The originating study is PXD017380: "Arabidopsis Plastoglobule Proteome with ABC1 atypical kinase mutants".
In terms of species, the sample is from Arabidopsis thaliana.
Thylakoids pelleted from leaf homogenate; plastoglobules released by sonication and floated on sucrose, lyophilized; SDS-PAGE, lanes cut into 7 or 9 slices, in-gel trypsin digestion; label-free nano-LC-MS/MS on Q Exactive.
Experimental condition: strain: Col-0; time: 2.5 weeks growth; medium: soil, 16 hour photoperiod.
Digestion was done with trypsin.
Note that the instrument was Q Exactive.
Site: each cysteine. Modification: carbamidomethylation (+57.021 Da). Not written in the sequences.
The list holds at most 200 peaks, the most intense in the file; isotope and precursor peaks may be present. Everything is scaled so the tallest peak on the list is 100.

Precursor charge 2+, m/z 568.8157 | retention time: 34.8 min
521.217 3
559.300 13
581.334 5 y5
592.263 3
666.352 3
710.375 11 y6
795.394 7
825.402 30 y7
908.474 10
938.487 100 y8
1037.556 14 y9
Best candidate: VVLDEYLASK [99%]
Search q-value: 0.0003
Observed mass: 1135.617 Da
Residues the ladder does not order: Y6-K10